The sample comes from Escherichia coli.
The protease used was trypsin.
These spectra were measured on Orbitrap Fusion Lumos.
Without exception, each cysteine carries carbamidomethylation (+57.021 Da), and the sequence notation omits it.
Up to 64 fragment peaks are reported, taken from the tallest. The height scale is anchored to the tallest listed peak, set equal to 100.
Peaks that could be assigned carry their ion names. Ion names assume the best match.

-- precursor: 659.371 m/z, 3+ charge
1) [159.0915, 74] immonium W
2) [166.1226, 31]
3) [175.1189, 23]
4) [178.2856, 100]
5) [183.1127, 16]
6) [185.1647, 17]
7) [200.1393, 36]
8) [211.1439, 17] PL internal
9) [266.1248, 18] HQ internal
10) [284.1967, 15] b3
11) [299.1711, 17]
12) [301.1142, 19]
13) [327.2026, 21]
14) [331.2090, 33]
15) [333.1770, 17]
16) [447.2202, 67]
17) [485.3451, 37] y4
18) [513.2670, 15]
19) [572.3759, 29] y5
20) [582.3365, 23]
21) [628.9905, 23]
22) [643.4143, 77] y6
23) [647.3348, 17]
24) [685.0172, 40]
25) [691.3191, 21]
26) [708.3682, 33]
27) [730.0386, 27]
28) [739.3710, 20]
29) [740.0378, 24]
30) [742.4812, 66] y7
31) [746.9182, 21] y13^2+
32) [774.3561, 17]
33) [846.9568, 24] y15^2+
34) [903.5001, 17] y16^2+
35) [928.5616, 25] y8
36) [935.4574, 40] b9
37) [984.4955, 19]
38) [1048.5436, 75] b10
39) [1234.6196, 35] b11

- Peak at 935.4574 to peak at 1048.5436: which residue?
  Gap of 113.0862 observed, consistent with residue mass 113.0841 for leucine or isoleucine (L/I).

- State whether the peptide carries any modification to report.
  None to report.

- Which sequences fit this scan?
  GLIAEHQGELWVASPLKK - very high, 99%

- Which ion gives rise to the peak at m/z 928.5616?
  Peak at m/z 928.5616, assigned y8: the last 8 residues (WVASPLKK), charge 1+.

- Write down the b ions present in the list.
  b3, b9, b10 and b11.

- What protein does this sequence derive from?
  Nitrite reductase (NADH) small subunit (nirD, P0A9I9), residues 57 to 74.

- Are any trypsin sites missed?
  1, namely after K17.